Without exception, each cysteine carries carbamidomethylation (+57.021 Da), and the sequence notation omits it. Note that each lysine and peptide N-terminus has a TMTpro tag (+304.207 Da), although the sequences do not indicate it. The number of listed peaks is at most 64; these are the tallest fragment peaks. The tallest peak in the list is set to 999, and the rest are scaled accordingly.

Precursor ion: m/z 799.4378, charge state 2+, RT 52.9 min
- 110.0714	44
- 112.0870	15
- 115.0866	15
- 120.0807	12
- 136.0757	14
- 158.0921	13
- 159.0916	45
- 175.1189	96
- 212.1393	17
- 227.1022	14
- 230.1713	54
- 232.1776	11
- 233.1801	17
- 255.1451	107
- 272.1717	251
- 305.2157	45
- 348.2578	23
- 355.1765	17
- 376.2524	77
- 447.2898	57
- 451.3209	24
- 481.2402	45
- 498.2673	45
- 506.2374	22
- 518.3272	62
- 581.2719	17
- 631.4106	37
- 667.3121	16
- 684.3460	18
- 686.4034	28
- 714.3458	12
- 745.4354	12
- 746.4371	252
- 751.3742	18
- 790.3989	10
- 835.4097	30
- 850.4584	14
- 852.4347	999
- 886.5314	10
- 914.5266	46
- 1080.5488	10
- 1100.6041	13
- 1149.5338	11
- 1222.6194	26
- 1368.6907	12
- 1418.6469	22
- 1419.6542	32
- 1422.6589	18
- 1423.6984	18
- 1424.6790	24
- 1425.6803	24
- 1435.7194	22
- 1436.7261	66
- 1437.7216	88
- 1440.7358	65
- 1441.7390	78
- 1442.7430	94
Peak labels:
y1 +R	175.1189
y2 +P	272.1717
y4 +PE	498.2673
y5 +W	684.3460
y7 +PA	852.4347
y9 +LD	1080.5488
y11 +AA	1222.6194
b1 +A	376.2524
b2 +A	447.2898
b3 +A	518.3272
b4 +L	631.4106
b5 +D	746.4371
b7 +PA	914.5266
b8 +W	1100.6041
y1-NH3	158.0921
y2-NH3	255.1451
y4-NH3	481.2402
y7-NH3	835.4097
a1	348.2578
a7	886.5314
PE internal	227.1022
PAW internal	355.1765
PAWPE internal	581.2719
immonium R-NH3	112.0870
immonium W	159.0916
tag ion	305.2157
Interpretation: AAALDPAWPEPR
Confidence: confident
Mods: only the fixed ones; Bond coverage: 9 of 11; Protein match: Tetratricopeptide repeat protein 5 (TTC5, Q8N0Z6); Position in protein: 250-261; Species: Homo sapiens; Neutral mass: 1596.861 Da

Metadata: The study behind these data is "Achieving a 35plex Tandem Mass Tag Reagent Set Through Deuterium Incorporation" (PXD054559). Sample species: Homo sapiens. Conditions of this sample: material: cells. The peptides result from digestion with trypsin. The data were collected using HCD fragmentation.